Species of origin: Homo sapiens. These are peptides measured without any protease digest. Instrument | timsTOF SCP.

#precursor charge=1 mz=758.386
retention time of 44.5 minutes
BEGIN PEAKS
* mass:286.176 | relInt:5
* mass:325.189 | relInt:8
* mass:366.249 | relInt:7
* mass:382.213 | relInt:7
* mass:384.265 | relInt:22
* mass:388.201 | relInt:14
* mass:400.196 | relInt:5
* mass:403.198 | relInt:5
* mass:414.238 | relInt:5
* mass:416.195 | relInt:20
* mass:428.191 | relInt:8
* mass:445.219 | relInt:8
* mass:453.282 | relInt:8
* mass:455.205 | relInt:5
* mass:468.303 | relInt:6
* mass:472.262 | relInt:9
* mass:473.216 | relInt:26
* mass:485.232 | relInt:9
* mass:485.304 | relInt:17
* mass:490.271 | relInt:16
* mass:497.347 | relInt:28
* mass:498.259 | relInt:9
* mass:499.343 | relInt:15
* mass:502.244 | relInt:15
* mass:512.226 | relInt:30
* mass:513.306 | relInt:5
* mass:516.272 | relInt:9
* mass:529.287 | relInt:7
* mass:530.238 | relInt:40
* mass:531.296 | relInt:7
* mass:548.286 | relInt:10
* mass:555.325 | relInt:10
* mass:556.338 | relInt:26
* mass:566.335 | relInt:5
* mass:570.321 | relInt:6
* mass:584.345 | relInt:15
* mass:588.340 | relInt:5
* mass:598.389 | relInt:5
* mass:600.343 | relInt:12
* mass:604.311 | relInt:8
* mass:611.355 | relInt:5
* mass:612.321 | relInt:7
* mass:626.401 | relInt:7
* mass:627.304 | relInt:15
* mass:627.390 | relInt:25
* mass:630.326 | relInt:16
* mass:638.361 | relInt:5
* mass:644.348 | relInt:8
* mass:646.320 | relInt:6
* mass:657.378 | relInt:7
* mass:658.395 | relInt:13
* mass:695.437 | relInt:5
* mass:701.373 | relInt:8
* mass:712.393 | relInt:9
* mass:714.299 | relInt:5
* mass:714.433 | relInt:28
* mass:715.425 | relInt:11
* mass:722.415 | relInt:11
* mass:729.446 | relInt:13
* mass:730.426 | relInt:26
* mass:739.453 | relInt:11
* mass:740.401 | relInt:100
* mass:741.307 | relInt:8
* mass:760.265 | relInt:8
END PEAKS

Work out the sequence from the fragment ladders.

A precursor at m/z 758.386 with charge 1+ means a neutral mass of 757.379 Da.

Here is the y series, read from the C-terminus and starting from water plus a proton (19.018):
y(n) 286.176: +267.158 = a stretch of undetermined residues
y(n) 490.271: +204.095 = a gap (could be F + G, in either order)
y(n) 604.311: +114.040 = a gap consistent with N, or G + G
y(n) 701.373: +97.062 = P
Whole peptide (MH+) minus the last y ion: 57.01 = G

b fragments, read from the N-terminus, starting with one proton (1.007):
b(n) 416.195: +415.188 = a stretch of undetermined residues
b(n) 473.216: +57.021 = G
b(n) 530.238: +57.022 = G
b(n) 627.304: +97.066 = P
Final b -> MH+ less water: 113.07 = L/I

Given the precursor mass, the b ion at 416.195 and the y ion at 490.271 break bonds that are 147.07 apart: F

Together the steps give GP(114.040 Da)FGGPL, with each open stretch written as its mass. Mass does not tell L from I, so L stands for either.

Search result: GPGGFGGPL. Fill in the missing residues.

GG accounts for the 114.040 gap (calc. 114.043).
Total: 757.376 Da calculated, 757.379 Da from the precursor.

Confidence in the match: almost certain, 99%
Assignments: 286.176 is y3 | 325.189 is y4-H2O | 388.201 is a5 | 416.195 is b5 | 445.219 is a6 | 455.205 is b6-H2O | 473.216 is b6 | 490.271 is y5 | 502.244 is a7 | 512.226 is b7-H2O | 530.238 is b7 | 604.311 is y7 | 627.304 is b8 | 701.373 is y8